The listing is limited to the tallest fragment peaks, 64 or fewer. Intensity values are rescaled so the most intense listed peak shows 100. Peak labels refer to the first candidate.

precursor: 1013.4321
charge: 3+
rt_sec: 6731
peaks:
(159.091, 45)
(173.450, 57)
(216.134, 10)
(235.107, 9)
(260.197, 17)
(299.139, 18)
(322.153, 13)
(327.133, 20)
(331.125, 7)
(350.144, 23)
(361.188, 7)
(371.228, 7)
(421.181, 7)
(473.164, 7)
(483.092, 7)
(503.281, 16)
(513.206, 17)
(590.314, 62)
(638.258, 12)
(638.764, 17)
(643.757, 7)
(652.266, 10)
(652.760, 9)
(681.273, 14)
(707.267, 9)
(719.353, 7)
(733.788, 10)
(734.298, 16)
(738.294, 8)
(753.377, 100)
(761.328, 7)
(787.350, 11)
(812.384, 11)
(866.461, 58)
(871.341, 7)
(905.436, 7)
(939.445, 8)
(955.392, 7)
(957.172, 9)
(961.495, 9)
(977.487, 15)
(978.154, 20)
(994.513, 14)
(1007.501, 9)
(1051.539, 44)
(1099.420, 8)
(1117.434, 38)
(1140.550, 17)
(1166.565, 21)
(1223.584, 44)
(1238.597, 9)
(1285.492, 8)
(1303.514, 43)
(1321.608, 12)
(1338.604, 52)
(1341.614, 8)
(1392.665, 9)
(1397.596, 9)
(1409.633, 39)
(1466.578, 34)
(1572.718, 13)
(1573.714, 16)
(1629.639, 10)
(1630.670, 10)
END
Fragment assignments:
159.091  imm(W)
235.107  YA internal
260.197  y2
299.139  YY-CO internal
327.133  YY internal
331.125  SNE internal
371.228  y3-H2O
503.281  y4
590.314  y5
652.266  b10++
681.273  b5
733.788  b11++
738.294  b6
753.377  y6
866.461  y7
977.487  y8-NH3
994.513  y8
1051.539  y9
1099.420  b9-H2O
1117.434  b9
1166.565  y10
1223.584  y11
1285.492  b10-H2O
1303.514  b10
1338.604  y12
1466.578  b11
1572.718  y14
1573.714  y14 13C
1629.639  b12
ID: SK[+58.0055]YEDGSEYWYYADGDGQIYSNEIK [30%]; else something else [70%]
Neutral mass: 3037.274 Da

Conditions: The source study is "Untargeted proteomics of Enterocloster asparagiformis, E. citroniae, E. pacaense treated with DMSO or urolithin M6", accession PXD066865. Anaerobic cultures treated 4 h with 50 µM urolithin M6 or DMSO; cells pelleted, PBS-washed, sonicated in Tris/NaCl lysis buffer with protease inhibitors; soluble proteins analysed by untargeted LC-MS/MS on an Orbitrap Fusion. Conditions of this sample: material: cell lysate; treatment: vehicle (DMSO); time: 4 h. Enzymatic digestion was performed using trypsin. Instrument for these spectra: Orbitrap Fusion.